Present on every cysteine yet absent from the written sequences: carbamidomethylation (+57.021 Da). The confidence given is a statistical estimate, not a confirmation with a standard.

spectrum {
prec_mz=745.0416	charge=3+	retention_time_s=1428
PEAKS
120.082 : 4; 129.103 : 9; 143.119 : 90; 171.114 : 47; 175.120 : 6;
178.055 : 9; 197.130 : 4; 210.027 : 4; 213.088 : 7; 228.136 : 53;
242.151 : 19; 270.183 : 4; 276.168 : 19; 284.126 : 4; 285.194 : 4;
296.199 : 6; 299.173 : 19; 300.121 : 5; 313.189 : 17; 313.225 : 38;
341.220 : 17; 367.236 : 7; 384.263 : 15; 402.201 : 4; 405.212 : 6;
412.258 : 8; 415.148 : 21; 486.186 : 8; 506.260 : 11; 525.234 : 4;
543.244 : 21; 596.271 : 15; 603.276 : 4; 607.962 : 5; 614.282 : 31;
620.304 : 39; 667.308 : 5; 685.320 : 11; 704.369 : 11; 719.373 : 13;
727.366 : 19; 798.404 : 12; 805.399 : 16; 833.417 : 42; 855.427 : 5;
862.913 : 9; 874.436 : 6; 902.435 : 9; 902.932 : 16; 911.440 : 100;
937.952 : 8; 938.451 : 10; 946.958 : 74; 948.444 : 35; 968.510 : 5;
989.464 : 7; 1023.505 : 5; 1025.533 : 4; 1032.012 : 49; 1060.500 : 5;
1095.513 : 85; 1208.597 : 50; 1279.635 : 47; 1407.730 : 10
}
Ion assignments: immonium F = 120.082 | a(2) = 143.119 | b(2) = 171.114 | y(1) = 175.120 | int PD = 213.088 | b(3) = 228.136 | int GIA = 242.151 | int VGI = 270.183 | y(2) = 276.168 | int APD = 284.126 | int PDS = 300.121 | a(4) = 313.225 | b(4) = 341.220 | a(5) = 384.263 | int SDKA = 402.201 | y(3) = 405.212 | b(5) = 412.258 | int PDSD = 415.148 | y(4) = 506.260 | int PDSDK = 543.244 | y(5)-17 = 603.276 | int PDSDKA = 614.282 | y(5) = 620.304 | y(12)^2 = 704.369 | y(6) = 719.373 | b(16)-18^2 = 798.404 | y(14)^2 = 805.399 | y(7) = 833.417 | b(17)-18^2 = 855.427 | y(15)^2 = 862.913 | y(16)-18^2 = 902.435 | y(16)-17^2 = 902.932 | y(16)^2 = 911.440 | y(17)-18^2 = 937.952 | y(17)-17^2 = 938.451 | y(17)^2 = 946.958 | y(8) = 948.444 | y(19)-17^2 = 1023.505 | b(11) = 1025.533 | y(19)^2 = 1032.012 | y(9) = 1095.513 | y(10) = 1208.597 | y(11) = 1279.635 | y(12) = 1407.730
Shortlist: {"AVGIAPDSDKAIFDNVNTETR": 0.99}
PTMs: none
Calculated mass: 2232.1022 Da
Source protein: Glutamate synthase (NADPH) large chain (KsCSTR_24380, Q1Q3W5)
Organism: Kuenenia stuttgartiensis
Neutral mass: 2232.103 Da
Cleavage: one end was not made by the enzyme
Residues the ladder does not order: A1-V2, S8-D9

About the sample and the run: In terms of species, the sample is from Candidatus Kuenenia stuttgartensis. Digestion of the proteins employed trypsin. Instrument = Orbitrap Fusion; fragmentation = HCD.